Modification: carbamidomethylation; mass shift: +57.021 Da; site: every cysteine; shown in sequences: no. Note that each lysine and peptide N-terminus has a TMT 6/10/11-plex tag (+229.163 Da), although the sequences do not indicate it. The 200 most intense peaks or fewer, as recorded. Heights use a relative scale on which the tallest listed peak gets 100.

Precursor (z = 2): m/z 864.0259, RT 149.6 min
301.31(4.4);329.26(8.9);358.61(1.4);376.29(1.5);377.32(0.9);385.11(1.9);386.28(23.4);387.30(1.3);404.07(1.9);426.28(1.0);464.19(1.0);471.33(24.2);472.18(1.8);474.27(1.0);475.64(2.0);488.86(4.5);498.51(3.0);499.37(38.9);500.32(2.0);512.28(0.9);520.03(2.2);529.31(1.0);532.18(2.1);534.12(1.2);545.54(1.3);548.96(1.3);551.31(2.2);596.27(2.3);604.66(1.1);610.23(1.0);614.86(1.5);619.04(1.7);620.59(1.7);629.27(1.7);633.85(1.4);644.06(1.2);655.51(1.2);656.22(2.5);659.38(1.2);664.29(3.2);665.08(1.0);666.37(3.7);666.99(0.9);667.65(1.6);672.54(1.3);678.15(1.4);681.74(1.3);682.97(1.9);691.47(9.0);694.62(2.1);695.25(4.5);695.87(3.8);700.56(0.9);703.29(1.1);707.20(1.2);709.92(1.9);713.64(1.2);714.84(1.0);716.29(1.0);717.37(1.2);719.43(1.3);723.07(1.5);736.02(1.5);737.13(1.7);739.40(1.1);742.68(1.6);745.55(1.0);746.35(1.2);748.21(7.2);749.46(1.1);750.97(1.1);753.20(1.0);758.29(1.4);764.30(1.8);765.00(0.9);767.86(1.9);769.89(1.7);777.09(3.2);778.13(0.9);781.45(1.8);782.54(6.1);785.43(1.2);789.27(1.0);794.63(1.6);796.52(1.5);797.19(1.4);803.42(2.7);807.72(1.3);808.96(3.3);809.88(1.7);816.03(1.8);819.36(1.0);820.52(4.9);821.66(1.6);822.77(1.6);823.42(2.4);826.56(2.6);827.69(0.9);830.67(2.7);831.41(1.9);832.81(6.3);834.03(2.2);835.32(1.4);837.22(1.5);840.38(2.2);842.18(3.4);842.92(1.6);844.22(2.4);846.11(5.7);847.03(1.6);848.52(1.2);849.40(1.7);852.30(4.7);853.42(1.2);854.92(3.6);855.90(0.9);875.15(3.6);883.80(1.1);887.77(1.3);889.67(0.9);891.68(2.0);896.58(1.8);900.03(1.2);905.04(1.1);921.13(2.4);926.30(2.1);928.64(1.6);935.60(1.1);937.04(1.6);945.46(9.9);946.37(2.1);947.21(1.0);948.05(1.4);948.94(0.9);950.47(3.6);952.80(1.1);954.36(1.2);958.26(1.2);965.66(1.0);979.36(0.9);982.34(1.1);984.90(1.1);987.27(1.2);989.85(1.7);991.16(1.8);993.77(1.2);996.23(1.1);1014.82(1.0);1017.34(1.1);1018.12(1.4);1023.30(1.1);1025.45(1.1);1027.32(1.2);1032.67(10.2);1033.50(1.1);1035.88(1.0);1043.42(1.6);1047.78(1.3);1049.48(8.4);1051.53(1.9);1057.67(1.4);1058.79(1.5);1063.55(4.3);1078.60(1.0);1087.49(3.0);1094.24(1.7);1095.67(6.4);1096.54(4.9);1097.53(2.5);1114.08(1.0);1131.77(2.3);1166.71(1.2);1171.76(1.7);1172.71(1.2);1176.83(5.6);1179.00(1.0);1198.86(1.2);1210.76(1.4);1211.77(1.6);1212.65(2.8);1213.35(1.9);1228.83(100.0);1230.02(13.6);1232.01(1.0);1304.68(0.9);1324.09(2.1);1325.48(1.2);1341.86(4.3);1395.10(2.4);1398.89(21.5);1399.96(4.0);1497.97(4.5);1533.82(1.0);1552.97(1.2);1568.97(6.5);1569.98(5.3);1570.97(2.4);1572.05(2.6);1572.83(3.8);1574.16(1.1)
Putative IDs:
1. VGLPVSPALLFAGTR (confident, 99%)
Mods: only the fixed ones
Elemental formula: C78[13C]4H136N19[15N]O20
Calculated monoisotopic mass: 1726.0344 Da
Precursor error: +1.6 ppm
Intensity explained: 46%
Cleavages seen: 9 of 14
Source protein: Uncharacterized protein (PAPYR_1069, A0ABQ8UTG5)
Location: 170-184
Taxon: Paratrimastix pyriformis
Observed mass: 1726.037 Da
Residues whose order the peaks leave open: P7-A8, F11-R15
Fragment matches: 301.31 = a1, 329.26 = b1, 386.28 = b2, 387.30 = b2 13C, 471.33 = a3, 499.37 = b3, 500.32 = b3 13C, 551.31 = y5, 664.29 = y6, 782.54 = b6, 945.46 = y9, 946.37 = y9 13C, 950.47 = b8, 1032.67 = y10, 1033.50 = y10 13C, 1131.77 = y11, 1176.83 = b10, 1228.83 = y12, 1230.02 = y12 13C, 1341.86 = y13, 1398.89 = y14, 1399.96 = y14 13C

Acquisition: Taxonomy: Paratrimastix pyriformis. Sample details: material: cells; tmt channels: differential centrifugation subcellular fractions (LOPIT). Protease for the digest: trypsin. These are CID spectra acquired on Orbitrap Fusion. The fragment scans are low resolution (about ±0.5 m/z).